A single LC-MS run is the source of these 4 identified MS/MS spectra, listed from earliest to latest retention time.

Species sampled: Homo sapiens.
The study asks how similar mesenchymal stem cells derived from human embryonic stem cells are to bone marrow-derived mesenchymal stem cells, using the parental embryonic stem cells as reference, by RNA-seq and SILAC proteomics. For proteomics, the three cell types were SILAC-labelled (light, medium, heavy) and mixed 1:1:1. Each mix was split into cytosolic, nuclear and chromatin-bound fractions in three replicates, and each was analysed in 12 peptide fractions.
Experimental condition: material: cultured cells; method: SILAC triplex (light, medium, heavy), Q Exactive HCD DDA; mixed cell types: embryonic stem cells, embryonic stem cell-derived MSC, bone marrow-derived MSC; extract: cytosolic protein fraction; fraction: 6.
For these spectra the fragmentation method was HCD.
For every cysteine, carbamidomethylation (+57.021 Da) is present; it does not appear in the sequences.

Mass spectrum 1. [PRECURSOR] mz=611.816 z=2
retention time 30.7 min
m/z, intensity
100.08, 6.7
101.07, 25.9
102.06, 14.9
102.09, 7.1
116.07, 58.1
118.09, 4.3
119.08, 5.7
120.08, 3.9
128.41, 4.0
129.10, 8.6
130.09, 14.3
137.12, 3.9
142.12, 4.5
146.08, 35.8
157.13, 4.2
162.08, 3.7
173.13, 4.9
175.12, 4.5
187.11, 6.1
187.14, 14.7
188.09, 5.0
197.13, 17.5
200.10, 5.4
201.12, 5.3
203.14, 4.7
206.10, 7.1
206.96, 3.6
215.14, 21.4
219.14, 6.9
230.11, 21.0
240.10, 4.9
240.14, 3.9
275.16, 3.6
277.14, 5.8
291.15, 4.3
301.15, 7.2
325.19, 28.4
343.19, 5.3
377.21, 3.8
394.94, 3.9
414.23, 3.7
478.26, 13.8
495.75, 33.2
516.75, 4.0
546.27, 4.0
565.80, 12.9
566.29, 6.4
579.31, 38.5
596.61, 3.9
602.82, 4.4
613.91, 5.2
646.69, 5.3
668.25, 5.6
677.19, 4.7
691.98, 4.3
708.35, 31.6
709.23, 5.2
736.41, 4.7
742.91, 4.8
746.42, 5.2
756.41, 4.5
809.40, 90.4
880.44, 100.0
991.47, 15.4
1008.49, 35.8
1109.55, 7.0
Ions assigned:
175.12 → y1
377.21 → y3
478.26 → y4
579.31 → y5
708.35 → y6
809.40 → y7
880.44 → y8
1008.49 → y9
1109.55 → y10
215.14 → b2
343.19 → b3
414.23 → b4
991.47 → y9-NH3
495.75 → y9-H2O++
546.27 → y10-H2O++
197.13 → b2-H2O
325.19 → b3-H2O
187.14 → a2
602.82 → precursor-H2O++
200.10 → int. QA
230.11 → int. TQ
301.15 → int. TQA
101.07 → imm Q
102.06 → imm E
Interpretation: ITQATETTTTR
Confidence in the match: secure
Next best: none
Elemental formula: C49H87N15O21
Cleavages seen: 9 of 10
Measured neutral mass: 1221.617 Da

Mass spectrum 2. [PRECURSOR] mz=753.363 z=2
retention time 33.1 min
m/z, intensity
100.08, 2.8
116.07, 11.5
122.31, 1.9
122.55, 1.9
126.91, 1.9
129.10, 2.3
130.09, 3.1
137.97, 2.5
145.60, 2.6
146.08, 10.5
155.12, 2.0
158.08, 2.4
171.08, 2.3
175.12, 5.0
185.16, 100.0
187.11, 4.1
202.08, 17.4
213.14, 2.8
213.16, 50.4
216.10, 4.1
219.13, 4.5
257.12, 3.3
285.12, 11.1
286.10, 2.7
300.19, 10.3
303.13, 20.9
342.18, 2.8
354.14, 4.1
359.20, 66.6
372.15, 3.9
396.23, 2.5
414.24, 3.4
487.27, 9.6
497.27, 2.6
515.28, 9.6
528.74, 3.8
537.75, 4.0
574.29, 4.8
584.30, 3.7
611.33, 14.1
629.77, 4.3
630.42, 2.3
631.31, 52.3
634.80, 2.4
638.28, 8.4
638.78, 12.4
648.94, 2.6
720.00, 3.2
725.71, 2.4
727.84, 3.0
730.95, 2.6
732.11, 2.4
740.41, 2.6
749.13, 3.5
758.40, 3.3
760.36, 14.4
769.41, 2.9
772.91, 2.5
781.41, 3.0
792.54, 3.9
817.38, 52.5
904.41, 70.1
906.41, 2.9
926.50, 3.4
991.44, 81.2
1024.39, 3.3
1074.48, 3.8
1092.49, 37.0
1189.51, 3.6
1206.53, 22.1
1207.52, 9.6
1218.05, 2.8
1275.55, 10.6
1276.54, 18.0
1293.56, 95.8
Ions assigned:
175.12 → y1
359.20 → y3
487.27 → y4
574.29 → y5
631.31 → y6
760.36 → y7
817.38 → y8
904.41 → y9
991.44 → y10
1092.49 → y11
1206.53 → y12
1293.56 → y13
213.16 → b2
300.19 → b3
414.24 → b4
515.28 → b5
342.18 → y3-NH3
1074.48 → y11-H2O
537.75 → y11-H2O++
1189.51 → y12-NH3
1275.55 → y13-H2O
1276.54 → y13-NH3
638.28 → y13-H2O++
638.78 → y13-NH3++
396.23 → b4-H2O
497.27 → b5-H2O
584.30 → b6-H2O
185.16 → a2
187.11 → int. VS
202.08 → int. SN
216.10 → int. NT
285.12 → int. SNT-H2O
303.13 → int. SNT
Interpretation: LVSNTSSGEGSQPSR
Confidence in the match: secure
Next best: none
Elemental formula: C59H100N20O26
Cleavages seen: 12 of 14
Measured neutral mass: 1504.711 Da

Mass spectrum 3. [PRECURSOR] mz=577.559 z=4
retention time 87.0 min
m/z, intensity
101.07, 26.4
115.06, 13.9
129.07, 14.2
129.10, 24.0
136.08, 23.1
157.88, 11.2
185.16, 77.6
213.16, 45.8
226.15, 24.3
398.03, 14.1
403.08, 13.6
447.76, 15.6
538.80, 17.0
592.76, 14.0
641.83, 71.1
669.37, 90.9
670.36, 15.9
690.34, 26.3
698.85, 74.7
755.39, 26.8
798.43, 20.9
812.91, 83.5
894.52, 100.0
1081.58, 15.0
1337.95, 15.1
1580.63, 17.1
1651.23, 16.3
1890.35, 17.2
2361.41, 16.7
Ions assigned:
669.37 → y6
894.52 → y8
447.76 → y8++
641.83 → y12++
698.85 → y13++
755.39 → y14++
812.91 → y15++
213.16 → b2
798.43 → b8
690.34 → y13-NH3++
185.16 → a2
129.07 → int. AG
226.15 → int. PK
101.07 → imm Q
Interpretation: VLAGQTLDINMAGEPKPDRPKG
Confidence in the match: probable
Next best: none
Elemental formula: C99H167N29O32S
Cleavages seen: 7 of 21
Measured neutral mass: 2306.207 Da

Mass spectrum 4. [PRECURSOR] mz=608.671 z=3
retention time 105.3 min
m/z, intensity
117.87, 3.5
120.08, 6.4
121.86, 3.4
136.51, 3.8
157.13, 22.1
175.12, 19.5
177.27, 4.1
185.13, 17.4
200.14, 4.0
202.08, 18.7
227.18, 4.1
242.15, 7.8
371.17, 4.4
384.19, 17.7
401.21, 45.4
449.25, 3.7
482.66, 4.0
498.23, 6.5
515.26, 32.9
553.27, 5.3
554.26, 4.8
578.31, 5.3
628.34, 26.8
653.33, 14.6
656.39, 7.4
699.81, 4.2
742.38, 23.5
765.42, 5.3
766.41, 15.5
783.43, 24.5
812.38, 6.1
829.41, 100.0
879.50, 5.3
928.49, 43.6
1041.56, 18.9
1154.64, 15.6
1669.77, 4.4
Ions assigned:
175.12 → y1
401.21 → y3
515.26 → y4
628.34 → y5
742.38 → y6
829.41 → y7
928.49 → y8
1041.56 → y9
1154.64 → y10
185.13 → b2
242.15 → b3
783.43 → b9
384.19 → y3-NH3
498.23 → y4-NH3
812.38 → y7-NH3
553.27 → b7-H2O
554.26 → b7-NH3
653.33 → b8-NH3
765.42 → b9-H2O
766.41 → b9-NH3
879.50 → b10-NH3
157.13 → a2
202.08 → int. NS
227.18 → int. LL
Interpretation: LAGAGNSVLLVSNLNPER
Confidence in the match: secure
Next best: none
Elemental formula: C78H134N24O26
Cleavages seen: 11 of 17
Measured neutral mass: 1822.991 Da